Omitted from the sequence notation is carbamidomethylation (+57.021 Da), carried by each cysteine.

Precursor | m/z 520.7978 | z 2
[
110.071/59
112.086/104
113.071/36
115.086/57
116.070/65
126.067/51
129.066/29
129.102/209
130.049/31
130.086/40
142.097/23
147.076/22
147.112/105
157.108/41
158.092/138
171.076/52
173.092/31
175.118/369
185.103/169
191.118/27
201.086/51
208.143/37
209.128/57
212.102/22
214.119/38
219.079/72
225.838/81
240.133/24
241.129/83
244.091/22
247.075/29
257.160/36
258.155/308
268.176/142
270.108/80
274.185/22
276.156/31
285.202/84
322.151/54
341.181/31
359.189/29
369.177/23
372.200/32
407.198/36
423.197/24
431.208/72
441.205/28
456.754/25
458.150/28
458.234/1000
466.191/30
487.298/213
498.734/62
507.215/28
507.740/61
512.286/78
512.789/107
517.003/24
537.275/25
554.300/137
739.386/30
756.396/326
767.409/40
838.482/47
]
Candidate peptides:
- KRPGDVNVR | high, 99%
Modifications: none; Chemical formula: C43H77N17O13; Matched intensity: 34%; Cleavages seen: 5 of 8; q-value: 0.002; From protein: SWI/SNF-related matrix-associated actin-dependent regulator of chromatin subfamily D member 1 (SMARCD1, Q96GM5); Species: Homo sapiens; Precursor neutral mass: 1039.581 Da; Residues whose order the peaks leave open: P3-D5, V6-N7
Annotation: y1 = 175.118, y2 = 274.185, y4 = 487.298, y7 = 756.396, y8++ = 456.754, b2 = 285.202, b5 = 554.300, b7 = 767.409, y1-H2O = 157.108, y1-NH3 = 158.092, y2-NH3 = 257.160, b2-NH3 = 268.176, b5-NH3 = 537.275, precursor-NH3++ = 512.286, int PGD = 270.108, int PGDV = 369.177, imm. R-NH3 = 112.086

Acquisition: The sample was sourced from Homo sapiens. Peptides were produced with trypsin as the protease. Measured on Q Exactive (HCD).